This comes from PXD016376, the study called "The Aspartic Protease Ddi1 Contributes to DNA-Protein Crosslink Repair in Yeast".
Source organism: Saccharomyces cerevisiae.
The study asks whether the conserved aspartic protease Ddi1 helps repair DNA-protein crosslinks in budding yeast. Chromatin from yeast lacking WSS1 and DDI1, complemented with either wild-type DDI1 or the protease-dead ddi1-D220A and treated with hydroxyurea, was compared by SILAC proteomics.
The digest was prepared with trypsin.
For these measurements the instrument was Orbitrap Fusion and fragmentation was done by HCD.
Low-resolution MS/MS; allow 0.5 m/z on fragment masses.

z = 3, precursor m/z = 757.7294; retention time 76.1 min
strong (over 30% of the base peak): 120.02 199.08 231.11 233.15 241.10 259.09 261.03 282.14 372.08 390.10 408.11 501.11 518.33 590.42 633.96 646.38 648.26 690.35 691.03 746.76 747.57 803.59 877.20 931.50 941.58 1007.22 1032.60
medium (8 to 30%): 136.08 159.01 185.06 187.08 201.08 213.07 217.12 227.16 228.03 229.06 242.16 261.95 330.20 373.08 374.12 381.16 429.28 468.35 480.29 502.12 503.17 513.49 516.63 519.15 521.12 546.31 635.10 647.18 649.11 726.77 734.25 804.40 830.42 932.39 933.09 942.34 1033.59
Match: EEMEFLLLSFTTALQHVPR[Label:13C(6)15N(4)]
Est. probability: 0.99
PTMs: a heavy SILAC label on R19; Bonds covered: 16 of 18; Protein match: U3 small nucleolar RNA-associated protein 10 (UTP10, P42945); Residues: 1004-1022; Measured neutral mass: 2270.166 Da; Residues the ladder does not order: A13-L14
Annotated peaks: 185.06 [y(1) +R[Label:13C(6)15N(4)]], 282.14 [y(2) +P], 381.16 [y(3) +V], 518.33 [y(4) +H], 646.38 [y(5) +Q], 830.42 [y(7) +AL], 931.50 [y(8) +T], 1032.60 [y(9) +T], 590.42 [y(10)(2+) +F], 633.96 [y(11)(2+) +S], 690.35 [y(12)(2+) +L], 746.76 [y(13)(2+) +L], 803.59 [y(14)(2+) +L], 877.20 [y(15)(2+) +F], 941.58 [y(16)(2+) +E], 1007.22 [y(17)(2+) +M], 259.09 [b(2) +EE], 390.10 [b(3) +M], 241.10 [b(2)-H2O], 372.08 [b(3)-H2O], 648.26 [b(5)-H2O], 231.11 [a(2)], 120.02 [immonium F], 373.08 [b(3)-H2O iso1], 649.11 [b(5)-H2O iso1], 932.39 [y(8) iso1], 1033.59 [y(9) iso1]